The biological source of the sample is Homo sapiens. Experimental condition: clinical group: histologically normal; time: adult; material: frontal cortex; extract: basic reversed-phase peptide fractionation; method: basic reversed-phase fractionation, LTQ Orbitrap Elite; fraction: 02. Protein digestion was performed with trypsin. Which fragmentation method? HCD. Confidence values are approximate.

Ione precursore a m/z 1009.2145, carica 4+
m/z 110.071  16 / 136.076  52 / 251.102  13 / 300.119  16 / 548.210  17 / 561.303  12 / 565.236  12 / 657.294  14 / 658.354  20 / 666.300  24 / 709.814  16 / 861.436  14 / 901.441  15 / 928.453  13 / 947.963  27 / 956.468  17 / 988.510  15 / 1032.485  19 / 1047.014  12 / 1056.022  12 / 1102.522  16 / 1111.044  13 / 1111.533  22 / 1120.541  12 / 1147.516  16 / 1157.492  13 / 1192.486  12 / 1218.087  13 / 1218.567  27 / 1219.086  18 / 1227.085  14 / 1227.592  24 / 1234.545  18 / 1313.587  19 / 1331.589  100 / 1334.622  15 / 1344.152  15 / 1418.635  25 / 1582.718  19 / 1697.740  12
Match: QSPDHPTVGAGVLHITEN[Deamidated]GPTEVDYSPSDMQDSSLSHK
Probability: 90%
Modified residues: deamidation on N18 | Chemical formula: C170H261N47O65S | Theoretical neutral mass: 4032.8283 Da | Mass error: +0.1 ppm | Backbone bonds with an ion: 10 of 37 | Protein: Microtubule-associated protein 1B (MAP1B, P46821) | Position in protein: 1665-1702 | Precursor neutral mass: 4032.829 Da
Fragment ions: 110.071 H immonium; 136.076 Y immonium; 251.102 internal-YS; 300.119 internal-SPD; 548.210 b(5)-17; 565.236 b(5); 657.294 y(12)-18(2+); 658.354 y(6); 666.300 y(12)(2+); 709.814 y(13)(2+); 861.436 b(17)-18(2+); 901.441 y(8); 947.963 b(19)-17(2+); 956.468 b(19)(2+); 1032.485 y(9); 1047.014 b(21)-17(2+); 1111.044 b(22)-18(2+); 1111.533 b(22)-17(2+); 1147.516 y(10); 1218.087 b(24)-18(2+); 1218.567 b(24)-17(2+); 1227.085 b(24)(2+); 1227.592 b(24)(2+)+i; 1234.545 y(11); 1313.587 y(12)-18; 1331.589 y(12); 1418.635 y(13)